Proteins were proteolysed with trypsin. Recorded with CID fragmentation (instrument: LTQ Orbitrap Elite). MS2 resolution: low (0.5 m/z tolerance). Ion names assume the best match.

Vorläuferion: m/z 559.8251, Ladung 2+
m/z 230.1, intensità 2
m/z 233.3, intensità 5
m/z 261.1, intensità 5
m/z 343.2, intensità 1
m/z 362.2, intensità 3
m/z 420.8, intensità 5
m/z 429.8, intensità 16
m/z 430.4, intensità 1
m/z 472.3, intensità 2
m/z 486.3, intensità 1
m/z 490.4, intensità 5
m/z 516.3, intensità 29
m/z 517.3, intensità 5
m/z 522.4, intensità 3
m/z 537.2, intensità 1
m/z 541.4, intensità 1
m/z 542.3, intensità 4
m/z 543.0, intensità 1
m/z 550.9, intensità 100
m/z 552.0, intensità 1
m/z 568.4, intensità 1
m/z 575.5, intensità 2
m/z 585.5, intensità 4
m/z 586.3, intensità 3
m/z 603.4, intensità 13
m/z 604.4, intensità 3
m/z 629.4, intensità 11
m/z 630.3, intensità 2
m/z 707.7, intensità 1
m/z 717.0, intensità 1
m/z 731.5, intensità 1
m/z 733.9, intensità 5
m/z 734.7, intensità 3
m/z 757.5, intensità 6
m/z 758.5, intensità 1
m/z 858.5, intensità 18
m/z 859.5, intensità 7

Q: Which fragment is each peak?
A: 516.3 y4+, 629.4 y5+ +I, 757.5 y6+ +Q, 858.5 y7+ +T, 429.8 y7++, 261.1 b2+ +FL, 362.2 b3+ +T, 490.4 b4+ +Q, 603.4 b5+ +I, 420.8 y7-H2O++, 472.3 b4-H2O+, 585.5 b5-H2O+, 233.3 a2+, 550.9 parent-H2O++, 517.3 y4+ iso1, 604.4 b5+ iso1, 630.3 y5+ iso1, 758.5 y6+ iso1, 859.5 y7+ iso1

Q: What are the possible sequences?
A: FLTQIPLMR
ID confidence: 0.99

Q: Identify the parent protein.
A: Small ribosomal subunit protein uS5 (rpsE, A0A1E7YTW7), residues 74 to 82.

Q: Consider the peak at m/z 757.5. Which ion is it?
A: The peak at m/z 757.5 is assigned to y6+, which represents the last 6 residues (QIPLMR), charge 1+.

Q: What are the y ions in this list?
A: y4, y5, y6 and y7.

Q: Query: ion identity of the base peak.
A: The signal at m/z 550.9 is annotated parent-H2O++: the whole peptide after loss of water.